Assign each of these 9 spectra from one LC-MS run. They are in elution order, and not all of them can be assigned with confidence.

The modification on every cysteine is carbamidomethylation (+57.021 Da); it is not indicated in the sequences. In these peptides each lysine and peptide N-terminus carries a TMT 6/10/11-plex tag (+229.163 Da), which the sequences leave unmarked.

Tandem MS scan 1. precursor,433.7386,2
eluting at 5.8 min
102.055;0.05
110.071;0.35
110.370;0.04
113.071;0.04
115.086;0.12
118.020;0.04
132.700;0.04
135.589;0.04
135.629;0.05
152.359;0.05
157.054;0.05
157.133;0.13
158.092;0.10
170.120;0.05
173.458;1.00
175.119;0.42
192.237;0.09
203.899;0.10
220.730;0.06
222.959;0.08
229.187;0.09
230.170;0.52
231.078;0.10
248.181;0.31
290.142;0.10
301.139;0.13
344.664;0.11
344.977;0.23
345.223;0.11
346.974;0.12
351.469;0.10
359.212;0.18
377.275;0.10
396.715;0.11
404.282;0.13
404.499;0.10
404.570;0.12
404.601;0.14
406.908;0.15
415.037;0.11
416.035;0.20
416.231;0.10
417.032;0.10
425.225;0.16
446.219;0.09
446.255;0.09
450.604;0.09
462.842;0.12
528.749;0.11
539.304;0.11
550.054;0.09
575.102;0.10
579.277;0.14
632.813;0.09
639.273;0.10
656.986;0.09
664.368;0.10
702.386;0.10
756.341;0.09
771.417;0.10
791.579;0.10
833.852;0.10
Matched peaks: no ion series assigned
Sequence: no reliable match

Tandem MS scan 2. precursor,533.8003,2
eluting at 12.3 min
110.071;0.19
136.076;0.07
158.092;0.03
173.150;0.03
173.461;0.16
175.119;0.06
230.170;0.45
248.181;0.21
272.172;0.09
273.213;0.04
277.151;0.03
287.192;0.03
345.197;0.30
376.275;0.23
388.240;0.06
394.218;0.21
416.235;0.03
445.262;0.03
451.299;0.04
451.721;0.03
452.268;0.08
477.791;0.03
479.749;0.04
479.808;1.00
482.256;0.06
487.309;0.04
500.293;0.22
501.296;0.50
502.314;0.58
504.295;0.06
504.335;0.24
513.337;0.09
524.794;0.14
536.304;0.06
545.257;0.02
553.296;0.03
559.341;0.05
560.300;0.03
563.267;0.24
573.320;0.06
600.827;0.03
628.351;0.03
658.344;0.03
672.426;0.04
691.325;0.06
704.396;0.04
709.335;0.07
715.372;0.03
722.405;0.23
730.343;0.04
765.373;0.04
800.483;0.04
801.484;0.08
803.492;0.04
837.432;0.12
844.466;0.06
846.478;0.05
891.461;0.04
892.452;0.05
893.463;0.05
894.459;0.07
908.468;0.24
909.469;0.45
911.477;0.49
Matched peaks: no ion series assigned
Sequence: no reliable match

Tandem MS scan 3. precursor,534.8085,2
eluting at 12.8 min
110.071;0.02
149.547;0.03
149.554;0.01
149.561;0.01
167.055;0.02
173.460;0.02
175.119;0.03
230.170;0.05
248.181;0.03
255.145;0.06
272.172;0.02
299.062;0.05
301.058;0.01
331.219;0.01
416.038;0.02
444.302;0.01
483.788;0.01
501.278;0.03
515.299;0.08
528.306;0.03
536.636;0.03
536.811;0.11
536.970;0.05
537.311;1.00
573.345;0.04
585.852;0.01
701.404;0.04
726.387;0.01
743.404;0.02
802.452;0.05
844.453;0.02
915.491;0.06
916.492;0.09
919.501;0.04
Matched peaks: no ion series assigned
Sequence: none found

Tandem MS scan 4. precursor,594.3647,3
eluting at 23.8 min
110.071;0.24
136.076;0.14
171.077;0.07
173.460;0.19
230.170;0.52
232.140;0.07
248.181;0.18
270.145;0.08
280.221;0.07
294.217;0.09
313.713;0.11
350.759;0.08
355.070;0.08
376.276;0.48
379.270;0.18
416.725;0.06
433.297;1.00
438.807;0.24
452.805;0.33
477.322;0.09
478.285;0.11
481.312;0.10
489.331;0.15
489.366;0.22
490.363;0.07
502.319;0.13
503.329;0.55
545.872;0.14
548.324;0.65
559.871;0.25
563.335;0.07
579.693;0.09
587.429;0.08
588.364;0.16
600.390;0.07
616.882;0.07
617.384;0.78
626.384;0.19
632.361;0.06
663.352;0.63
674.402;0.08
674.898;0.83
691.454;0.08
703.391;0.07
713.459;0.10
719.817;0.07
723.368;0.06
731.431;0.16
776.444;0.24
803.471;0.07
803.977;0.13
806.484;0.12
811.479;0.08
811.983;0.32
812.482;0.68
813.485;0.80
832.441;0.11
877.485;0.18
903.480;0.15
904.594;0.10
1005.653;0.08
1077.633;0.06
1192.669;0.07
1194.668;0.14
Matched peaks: 230.170: cleaved tag | 376.276: y1 | 433.297: y2 | 452.805: b4^2 | 503.329: b5^2 | 588.364: precursor-H2O^3 | 674.898: b8^2 | 877.485: y6 | 904.594: b4 | 1005.653: b5
Sequence: FVAKTEDVGK - 0.20; alternatively FVAKTEVDGK - 0.15
These differ by one swap of neighbours.

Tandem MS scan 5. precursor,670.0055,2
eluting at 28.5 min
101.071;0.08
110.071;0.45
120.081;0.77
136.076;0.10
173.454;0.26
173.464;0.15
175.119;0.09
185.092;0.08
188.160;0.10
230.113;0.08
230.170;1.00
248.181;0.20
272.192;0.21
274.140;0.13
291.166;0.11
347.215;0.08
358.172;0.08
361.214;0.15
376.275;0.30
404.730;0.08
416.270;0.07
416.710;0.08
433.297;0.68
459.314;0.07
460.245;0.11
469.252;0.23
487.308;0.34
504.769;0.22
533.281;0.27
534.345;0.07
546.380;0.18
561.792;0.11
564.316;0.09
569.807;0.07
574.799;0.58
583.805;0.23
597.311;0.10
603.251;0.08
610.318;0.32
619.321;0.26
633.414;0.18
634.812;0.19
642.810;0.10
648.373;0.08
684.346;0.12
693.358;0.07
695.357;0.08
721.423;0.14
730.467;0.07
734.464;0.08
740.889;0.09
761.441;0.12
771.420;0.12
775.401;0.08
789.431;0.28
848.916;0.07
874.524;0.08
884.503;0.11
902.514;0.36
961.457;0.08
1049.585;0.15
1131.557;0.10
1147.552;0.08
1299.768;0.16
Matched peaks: no ion series assigned
Sequence: not identified

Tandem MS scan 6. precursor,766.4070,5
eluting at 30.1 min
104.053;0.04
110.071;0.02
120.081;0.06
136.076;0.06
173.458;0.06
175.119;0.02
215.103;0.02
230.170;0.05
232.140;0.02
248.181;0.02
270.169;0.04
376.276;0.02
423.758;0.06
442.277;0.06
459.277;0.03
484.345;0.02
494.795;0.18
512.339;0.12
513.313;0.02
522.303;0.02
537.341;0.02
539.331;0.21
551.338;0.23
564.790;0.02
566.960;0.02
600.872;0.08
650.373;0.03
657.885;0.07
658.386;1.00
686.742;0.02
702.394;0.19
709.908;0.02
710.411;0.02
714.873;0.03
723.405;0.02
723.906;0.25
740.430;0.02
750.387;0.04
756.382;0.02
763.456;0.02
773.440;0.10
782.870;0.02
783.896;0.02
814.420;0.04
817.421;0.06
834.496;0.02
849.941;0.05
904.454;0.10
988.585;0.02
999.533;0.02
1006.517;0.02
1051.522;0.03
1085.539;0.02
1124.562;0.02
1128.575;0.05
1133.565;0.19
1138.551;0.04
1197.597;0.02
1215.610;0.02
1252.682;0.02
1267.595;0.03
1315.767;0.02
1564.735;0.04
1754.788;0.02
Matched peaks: no ion series assigned
Sequence: no confident match

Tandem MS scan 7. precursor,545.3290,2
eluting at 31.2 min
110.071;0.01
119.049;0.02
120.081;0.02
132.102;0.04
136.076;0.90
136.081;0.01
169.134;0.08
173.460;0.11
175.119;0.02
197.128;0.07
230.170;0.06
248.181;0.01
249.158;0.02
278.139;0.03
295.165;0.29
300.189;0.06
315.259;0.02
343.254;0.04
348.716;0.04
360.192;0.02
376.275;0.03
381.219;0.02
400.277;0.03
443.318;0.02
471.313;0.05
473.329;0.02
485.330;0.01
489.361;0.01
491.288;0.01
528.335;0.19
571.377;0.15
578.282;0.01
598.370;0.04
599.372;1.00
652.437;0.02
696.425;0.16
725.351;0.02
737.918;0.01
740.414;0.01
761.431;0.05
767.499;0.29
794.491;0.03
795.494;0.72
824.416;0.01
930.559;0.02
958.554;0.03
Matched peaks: no ion series assigned
Sequence: no reliable match

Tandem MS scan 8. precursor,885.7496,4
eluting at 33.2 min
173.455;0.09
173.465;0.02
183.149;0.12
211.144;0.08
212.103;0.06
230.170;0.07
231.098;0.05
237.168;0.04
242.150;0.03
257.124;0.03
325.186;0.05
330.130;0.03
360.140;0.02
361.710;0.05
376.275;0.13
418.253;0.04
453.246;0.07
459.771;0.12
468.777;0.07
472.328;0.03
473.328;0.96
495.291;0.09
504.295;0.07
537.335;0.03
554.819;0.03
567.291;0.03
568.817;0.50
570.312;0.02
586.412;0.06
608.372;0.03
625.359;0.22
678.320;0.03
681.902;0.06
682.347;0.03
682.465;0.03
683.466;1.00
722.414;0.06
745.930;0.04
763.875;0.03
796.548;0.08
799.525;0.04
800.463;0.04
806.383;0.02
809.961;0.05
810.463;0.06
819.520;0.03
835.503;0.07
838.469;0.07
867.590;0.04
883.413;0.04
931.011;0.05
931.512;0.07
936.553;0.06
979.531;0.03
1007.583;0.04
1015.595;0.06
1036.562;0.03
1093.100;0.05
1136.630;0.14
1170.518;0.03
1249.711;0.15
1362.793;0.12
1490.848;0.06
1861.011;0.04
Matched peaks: no ion series assigned
Sequence: no confident match
Some peaks fit a peptide that may have been co-isolated: HGLANLTAELLQQGANPNLQTEEALPLPK/4 at m/z 885.50, with 376.275: y1 | 473.328: y2 | 537.335: b3 | 586.412: y3 | 608.372: b4 | 683.466: y4 | 722.414: b5 | 796.548: y5 | 835.503: b6 | 867.590: y6 | 936.553: b7 | 1007.583: b8 | 1136.630: b9 | 1249.711: b10 | 1362.793: b11 | 1490.848: b12 | 1861.011: b16

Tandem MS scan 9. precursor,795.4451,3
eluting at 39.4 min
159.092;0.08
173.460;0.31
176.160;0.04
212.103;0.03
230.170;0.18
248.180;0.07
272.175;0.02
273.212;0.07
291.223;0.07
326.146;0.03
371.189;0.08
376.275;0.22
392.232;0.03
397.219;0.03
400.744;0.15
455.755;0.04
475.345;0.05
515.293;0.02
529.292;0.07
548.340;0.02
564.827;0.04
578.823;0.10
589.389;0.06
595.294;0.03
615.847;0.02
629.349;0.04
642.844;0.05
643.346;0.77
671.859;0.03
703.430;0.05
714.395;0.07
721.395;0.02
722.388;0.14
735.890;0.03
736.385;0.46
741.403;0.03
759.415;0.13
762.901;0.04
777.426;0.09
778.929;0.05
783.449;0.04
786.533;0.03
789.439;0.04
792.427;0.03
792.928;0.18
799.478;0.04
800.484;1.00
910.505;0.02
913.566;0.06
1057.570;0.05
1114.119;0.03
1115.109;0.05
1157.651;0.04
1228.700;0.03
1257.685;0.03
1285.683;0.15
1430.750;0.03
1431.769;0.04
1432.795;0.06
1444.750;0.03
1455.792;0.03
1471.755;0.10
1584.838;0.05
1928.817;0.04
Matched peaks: no ion series assigned
Sequence: not identified

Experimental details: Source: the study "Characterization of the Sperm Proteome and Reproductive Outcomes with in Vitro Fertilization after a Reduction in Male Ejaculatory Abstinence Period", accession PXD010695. The sample was prepared from Homo sapiens. Protease used: trypsin. Which instrument and fragmentation? Orbitrap Fusion and HCD.